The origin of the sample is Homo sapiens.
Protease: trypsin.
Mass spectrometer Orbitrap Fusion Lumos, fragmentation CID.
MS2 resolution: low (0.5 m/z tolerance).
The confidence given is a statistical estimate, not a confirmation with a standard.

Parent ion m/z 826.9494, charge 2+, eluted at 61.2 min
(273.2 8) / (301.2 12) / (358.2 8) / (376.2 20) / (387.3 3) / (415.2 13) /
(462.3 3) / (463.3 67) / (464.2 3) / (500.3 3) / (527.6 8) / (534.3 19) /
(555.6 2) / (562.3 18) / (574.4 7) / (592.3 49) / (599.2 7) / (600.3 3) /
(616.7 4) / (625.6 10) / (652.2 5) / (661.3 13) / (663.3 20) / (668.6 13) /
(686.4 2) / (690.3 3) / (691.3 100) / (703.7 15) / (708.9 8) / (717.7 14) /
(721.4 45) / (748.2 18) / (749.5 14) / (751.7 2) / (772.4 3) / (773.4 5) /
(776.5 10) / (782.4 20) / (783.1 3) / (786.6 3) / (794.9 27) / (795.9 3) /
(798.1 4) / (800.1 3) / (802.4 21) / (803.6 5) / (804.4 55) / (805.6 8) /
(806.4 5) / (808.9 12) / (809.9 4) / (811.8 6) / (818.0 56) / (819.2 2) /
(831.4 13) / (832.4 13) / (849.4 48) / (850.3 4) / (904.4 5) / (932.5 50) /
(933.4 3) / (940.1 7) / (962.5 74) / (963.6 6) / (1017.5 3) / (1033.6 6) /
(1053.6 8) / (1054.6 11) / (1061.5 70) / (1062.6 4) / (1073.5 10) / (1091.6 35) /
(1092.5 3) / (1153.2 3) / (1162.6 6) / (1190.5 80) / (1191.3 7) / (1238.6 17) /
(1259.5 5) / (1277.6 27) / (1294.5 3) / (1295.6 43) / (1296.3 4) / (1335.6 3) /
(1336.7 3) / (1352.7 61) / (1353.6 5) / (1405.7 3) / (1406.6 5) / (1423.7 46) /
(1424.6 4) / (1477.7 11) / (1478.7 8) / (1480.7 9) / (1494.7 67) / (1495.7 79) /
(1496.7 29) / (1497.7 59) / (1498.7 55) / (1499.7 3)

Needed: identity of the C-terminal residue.
Lysine, K.

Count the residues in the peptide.
11 residues long.

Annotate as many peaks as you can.
376.2 y1 +K(tmt)
463.3 y2 +S
592.3 y3 +E
721.4 y4 +E
849.4 y5 +Q
962.5 y6 +I
1091.6 y7 +E
1238.6 y8 +F
1295.6 y9 +G
1352.7 y10 +G
301.2 b1 +(tmt)-A
358.2 b2 +G
415.2 b3 +G
562.3 b4 +F
691.3 b5 +E
804.4 b6 +I
932.5 b7 +Q
1061.5 b8 +E
1190.5 b9 +E
1277.6 b10 +S
574.4 y3-H2O
831.4 y5-H2O
1073.5 y7-H2O
1335.6 y10-NH3
273.2 a1
387.3 a3
534.3 a4
663.3 a5
776.5 a6
1162.6 a9
818.0 prec-H2O++
464.2 y2 isotope
805.6 b6 isotope
850.3 y5 isotope
933.4 b7 isotope
963.6 y6 isotope
1062.6 b8 isotope
1092.5 y7 isotope
1191.3 b9 isotope
1336.7 y10-NH3 isotope
1353.6 y10 isotope

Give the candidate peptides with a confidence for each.
* (tmt)-AGGFEIQEESK(tmt) - very strong

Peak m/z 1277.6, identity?
m/z 1277.6 is due to b10, that is, the first 10 residues (AGGFEIQEES), charge 1+.

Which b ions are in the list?
b1, b2, b3, b4, b5, b6, b7, b8, b9 and b10.